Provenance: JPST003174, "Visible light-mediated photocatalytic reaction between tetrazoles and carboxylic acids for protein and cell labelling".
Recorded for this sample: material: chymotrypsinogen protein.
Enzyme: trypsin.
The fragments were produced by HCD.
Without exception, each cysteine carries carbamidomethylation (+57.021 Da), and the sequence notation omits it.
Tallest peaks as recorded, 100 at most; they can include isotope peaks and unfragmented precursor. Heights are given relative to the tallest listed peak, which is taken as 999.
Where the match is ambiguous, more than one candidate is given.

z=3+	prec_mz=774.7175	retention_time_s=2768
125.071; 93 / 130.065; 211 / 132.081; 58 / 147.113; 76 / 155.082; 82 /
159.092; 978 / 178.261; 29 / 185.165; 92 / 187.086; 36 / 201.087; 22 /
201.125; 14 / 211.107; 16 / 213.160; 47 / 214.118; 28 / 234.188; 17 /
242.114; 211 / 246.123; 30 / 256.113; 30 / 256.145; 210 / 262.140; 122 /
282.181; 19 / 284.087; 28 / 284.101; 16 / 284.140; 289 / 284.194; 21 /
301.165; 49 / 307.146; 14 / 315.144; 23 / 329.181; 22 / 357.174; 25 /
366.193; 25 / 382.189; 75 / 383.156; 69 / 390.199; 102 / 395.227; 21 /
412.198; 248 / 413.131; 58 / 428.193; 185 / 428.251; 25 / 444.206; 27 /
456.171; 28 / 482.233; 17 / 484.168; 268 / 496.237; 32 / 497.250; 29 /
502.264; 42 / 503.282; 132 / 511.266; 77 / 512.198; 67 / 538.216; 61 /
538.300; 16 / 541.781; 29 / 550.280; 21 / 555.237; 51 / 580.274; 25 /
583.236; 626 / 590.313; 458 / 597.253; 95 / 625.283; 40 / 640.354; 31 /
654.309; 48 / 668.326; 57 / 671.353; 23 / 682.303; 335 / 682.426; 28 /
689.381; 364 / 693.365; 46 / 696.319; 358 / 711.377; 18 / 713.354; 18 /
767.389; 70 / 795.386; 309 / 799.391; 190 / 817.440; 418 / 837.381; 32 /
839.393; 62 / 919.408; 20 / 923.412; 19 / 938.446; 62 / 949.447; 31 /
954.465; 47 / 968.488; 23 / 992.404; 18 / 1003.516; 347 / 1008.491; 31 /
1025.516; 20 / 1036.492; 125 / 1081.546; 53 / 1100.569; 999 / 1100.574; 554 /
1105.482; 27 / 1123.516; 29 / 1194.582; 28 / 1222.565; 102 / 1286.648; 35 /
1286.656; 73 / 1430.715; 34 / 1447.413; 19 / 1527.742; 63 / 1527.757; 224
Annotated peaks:
| m/z | ion |
|---|---|
| 147.113 | y1 |
| 262.140 | y2 |
| 390.199 | y3 |
| 503.282 | y4 |
| 590.313 | y5 |
| 689.381 | y6 |
| 817.440 | y7 |
| 1003.516 | y8 |
| 502.264 | y8++ |
| 1100.574 | y9 |
| 1286.656 | y10 |
| 1430.715 | y12 |
| 1527.757 | y13 |
| 213.160 | b2 |
| 496.237 | b5 |
| 625.283 | b6 |
| 696.319 | b7 |
| 795.386 | b8 |
| 1036.492 | b11 |
| 1222.565 | b12 |
| 187.086 | y3-NH3++ |
| 541.781 | y9-H2O++ |
| 185.165 | a2 |
| 282.181 | a3 |
| 668.326 | a7 |
| 767.389 | a8 |
| 1194.582 | a12 |
| 155.082 | internal PG |
| 201.087 | internal EA |
| 201.125 | internal SL |
| 242.114 | internal PGS |
| 256.145 | internal WP-CO |
| 284.087 | internal N[Ammonia-loss]GE |
| 284.140 | internal WP |
| 315.144 | internal WQ |
| 329.181 | internal SLQ |
| 357.174 | internal LQD |
| 383.156 | internal VN[Ammonia-loss]GE |
| 412.198 | internal PWQ |
| 413.131 | internal N[Ammonia-loss]GEE |
| 428.193 | internal PGSW |
| 428.251 | internal QVSL |
| 444.206 | internal SLQD |
| 511.266 | internal PWQV |
| 711.377 | internal PWQVSL |
| 159.092 | imm. W |
Potential peptides:
  IVN[Ammonia-loss]GEEAVPGSWPWQVSLQDK (confidence 0.70)
Precursor neutral mass: 2321.131 Da